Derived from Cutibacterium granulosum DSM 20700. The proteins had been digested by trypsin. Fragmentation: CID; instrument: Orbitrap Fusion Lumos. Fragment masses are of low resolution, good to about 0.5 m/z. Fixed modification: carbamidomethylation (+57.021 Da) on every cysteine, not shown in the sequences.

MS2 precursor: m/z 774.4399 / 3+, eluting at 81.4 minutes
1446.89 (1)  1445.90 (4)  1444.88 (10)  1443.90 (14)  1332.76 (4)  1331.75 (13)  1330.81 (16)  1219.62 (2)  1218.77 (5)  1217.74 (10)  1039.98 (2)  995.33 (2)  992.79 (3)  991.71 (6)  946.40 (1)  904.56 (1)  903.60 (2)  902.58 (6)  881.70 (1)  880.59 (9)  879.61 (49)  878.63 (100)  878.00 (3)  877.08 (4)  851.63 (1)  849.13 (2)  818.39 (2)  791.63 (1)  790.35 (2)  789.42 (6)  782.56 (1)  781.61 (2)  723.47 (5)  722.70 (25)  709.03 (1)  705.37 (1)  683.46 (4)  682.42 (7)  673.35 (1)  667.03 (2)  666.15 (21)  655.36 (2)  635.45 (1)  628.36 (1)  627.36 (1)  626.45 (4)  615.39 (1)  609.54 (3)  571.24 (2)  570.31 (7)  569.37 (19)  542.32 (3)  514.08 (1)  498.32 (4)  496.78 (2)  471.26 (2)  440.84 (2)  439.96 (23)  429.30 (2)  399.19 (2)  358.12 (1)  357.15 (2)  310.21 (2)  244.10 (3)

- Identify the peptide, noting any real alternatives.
  IVDAVQYIADELLPVLPDLPK [99%]

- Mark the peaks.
  878.63 → y8
879.61 → y8+i
722.70 → b13²⁺
439.96 → y8²⁺
666.15 → b12²⁺ or y12-H2O²⁺
569.37 → y5
1330.81 → b12
1443.90 → b13
1331.75 → b12+i
1444.88 → b13+i
1217.74 → b11
682.42 → y6
570.31 → y5+i
789.42 → b7
902.58 → b8
991.71 → y9
1218.77 → b11+i
626.45 → b6
877.08 → b16²⁺
498.32 → b5
992.79 → y9+i
244.10 → y2
310.21 → b3-H2O
790.35 → b7+i
903.60 → b8+i
627.36 → b6+i

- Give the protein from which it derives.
  D-lactate dehydrogenase (cytochrome) (H641_06633, U1F9I2), residues 817 to 837; the same sequence is also encoded elsewhere (other genes: 1).

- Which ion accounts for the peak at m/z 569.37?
  The ion observed at m/z 569.37 is y5. It represents the last 5 residues (PDLPK), charge 1+.

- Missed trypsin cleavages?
  None present.

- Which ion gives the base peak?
  The ion at m/z 878.63 is y8, corresponding to the last 8 residues (PVLPDLPK), charge 1+.